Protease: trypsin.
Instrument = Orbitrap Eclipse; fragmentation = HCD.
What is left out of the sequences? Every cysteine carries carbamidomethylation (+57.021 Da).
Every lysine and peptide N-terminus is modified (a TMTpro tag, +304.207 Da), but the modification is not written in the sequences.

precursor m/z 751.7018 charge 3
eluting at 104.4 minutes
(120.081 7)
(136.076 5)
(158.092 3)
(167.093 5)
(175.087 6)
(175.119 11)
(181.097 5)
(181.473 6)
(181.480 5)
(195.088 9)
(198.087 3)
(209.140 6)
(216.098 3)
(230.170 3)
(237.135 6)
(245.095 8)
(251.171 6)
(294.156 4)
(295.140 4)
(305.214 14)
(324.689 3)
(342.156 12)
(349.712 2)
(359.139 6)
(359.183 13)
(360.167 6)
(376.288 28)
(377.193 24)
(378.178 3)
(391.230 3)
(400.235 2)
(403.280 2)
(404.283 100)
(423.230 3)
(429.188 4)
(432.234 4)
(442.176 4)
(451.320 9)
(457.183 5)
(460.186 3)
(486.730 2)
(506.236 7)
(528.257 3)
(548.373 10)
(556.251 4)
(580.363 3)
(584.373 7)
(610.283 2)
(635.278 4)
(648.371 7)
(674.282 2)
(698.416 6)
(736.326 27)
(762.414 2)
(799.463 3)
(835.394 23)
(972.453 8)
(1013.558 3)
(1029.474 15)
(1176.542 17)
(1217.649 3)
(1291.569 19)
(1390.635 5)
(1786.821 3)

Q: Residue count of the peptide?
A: 16 residues long.

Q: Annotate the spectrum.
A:
m/z 175.119: y1 +R
m/z 377.193: y2 +W(ox)
m/z 506.236: y3 +E
m/z 635.278: y4 +E
m/z 736.326: y5 +T
m/z 835.394: y6 +V
m/z 972.453: y7 +H
m/z 486.730: y7++
m/z 1029.474: y8 +G
m/z 1176.542: y9 +F
m/z 1291.569: y10 +D
m/z 1390.635: y11 +V
m/z 404.283: b1 +V
m/z 648.371: b3 +PM(ox)
m/z 762.414: b4 +N
m/z 158.092: y1-NH3
m/z 359.183: y2-H2O
m/z 360.167: y2-NH3
m/z 584.373: b3-CH4SO
m/z 698.416: b4-CH4SO
m/z 799.463: b5-CH4SO
m/z 1013.558: b7-CH4SO
m/z 1217.649: b9-CH4SO
m/z 376.288: a1
m/z 167.093: int. GH-CO
m/z 195.088: int. GH
m/z 198.087: int. NT-H2O
m/z 209.140: int. HV-CO
m/z 216.098: int. NT
m/z 237.135: int. HV
m/z 245.095: int. PM(ox)
m/z 294.156: int. GHV
m/z 342.156: int. FGH
m/z 359.139: int. PM(ox)N
m/z 457.183: int. DFGH
m/z 460.186: int. PM(ox)NT
m/z 674.282: int. PM(ox)NTVD
m/z 120.081: immonium F
m/z 305.214: whole tag

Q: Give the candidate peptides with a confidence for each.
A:
  VPM(ox)NTVDFGHVTEEW(ox)R - good

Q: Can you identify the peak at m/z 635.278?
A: At m/z 635.278: y4, corresponding to the last 4 residues (EEWR), charge 1+.

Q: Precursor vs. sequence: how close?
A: The calculated m/z comes out at 751.7025, for an error of -0.9 ppm.

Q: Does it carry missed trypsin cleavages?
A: Zero.

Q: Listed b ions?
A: b1, b3 and b4.